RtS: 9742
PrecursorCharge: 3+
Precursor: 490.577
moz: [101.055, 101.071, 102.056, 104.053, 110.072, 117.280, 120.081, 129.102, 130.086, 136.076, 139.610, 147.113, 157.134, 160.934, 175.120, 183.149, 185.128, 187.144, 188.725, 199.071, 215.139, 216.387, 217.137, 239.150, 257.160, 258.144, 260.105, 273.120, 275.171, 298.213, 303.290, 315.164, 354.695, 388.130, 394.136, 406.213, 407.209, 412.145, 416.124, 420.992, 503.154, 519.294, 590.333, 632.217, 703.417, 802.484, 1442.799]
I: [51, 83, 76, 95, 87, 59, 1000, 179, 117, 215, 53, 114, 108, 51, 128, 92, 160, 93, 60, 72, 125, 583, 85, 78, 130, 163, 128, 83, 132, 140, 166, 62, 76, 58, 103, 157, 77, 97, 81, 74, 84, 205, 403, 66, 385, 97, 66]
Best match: ESGC(cam)SFVLALMQK 99%
Chemical formula: C63H104N16O20S2
Theoretical neutral mass: 1468.7054 Da
Share of listed intensity explained: 60%
Cleavages seen: 7 of 12
From protein: Calpain-1 catalytic subunit (CAPN1, P07384)
Residues: 414-426
Species: Homo sapiens
Observed mass: 1468.709 Da
Marked peaks: y1 +K (147.113), y2 +Q (275.171), y3 +M (406.213), y4 +L (519.294), y5 +A (590.333), y6 +L (703.417), y7 +V (802.484), y1-H2O (129.102), y1-NH3 (130.086), y2-H2O (257.160), y2-NH3 (258.144), b2-H2O (199.071), b4-H2O (416.124), b5-H2O (503.154), a1 (102.056), internal LA-CO (157.134), internal LA (185.128), internal MQ (260.105), internal LAL (298.213), Q immonium (101.071), M immonium (104.053), F immonium (120.081)

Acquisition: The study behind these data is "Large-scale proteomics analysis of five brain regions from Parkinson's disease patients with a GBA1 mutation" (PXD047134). The biological material was derived from Homo sapiens. Experimental condition: material: brain tissue; clinical group: control. The proteins had been digested by trypsin. The spectra come from Q Exactive HF, and fragmentation was by HCD.